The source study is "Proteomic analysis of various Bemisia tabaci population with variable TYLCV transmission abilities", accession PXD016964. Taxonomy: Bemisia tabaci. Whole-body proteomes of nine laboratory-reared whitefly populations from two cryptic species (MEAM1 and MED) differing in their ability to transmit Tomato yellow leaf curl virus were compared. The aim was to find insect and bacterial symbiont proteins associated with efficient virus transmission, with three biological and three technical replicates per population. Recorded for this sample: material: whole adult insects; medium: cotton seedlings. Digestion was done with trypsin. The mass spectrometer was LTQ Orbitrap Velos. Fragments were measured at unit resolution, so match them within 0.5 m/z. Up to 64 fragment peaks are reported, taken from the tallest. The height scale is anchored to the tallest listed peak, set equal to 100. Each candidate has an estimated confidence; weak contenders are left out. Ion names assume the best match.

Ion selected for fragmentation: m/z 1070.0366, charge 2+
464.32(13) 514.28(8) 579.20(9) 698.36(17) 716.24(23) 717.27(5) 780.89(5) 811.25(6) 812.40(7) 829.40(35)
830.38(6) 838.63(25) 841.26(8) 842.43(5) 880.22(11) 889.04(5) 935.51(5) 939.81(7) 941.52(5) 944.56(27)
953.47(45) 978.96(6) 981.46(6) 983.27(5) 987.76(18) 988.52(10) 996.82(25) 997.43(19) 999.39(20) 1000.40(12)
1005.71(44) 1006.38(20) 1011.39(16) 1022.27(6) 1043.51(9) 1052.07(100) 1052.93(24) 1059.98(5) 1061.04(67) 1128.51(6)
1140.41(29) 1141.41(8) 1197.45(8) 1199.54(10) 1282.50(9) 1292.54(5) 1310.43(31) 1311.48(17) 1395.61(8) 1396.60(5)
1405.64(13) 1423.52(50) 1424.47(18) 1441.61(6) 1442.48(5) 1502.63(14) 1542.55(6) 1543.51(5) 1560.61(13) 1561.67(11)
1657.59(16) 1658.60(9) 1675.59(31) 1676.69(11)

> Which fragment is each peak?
{"464.32": "y4", "579.20": "y5 +D", "716.24": "y6 +H", "829.40": "y7 +I", "999.39": "y9 +GI", "1128.51": "y10 +E", "1199.54": "y11 +A", "1441.61": "y13 +NQ", "1005.71": "y18²⁺", "514.28": "b4", "698.36": "b6 +AI", "812.40": "b7 +N", "1011.39": "b9 +QA", "1140.41": "b10 +E", "1197.45": "b11 +G", "1310.43": "b12 +I", "1423.52": "b13 +I", "1560.61": "b14 +H", "780.89": "b14²⁺", "1675.59": "b15 +D", "889.04": "b16²⁺ +T", "953.47": "b17²⁺ +E", "811.25": "y7-H2O", "981.46": "y9-H2O", "1292.54": "b12-H2O", "1405.64": "b13-H2O", "1542.55": "b14-H2O", "1657.59": "b15-H2O", "1282.50": "a12", "1395.61": "a13", "1061.04": "prec-H2O²⁺", "717.27": "y6 M+1", "830.38": "y7 M+1", "1000.40": "y9 M+1", "1141.41": "b10 M+1", "1311.48": "b12 M+1", "1424.47": "b13 M+1", "1442.48": "y13 M+1", "1561.67": "b14 M+1", "1658.60": "b15-H2O M+1", "1676.69": "b15 M+1"}

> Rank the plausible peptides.
ERVEAINQAEGIIHDTESK [0.99]

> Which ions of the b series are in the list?
b4, b6, b7, b9, b10, b11, b12, b13, b14, b15, b16 and b17.

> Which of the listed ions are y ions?
y4, y5, y6, y7, y9, y10, y11, y13 and y18.

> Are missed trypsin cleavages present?
Yes; the enzyme missed 1, after R2.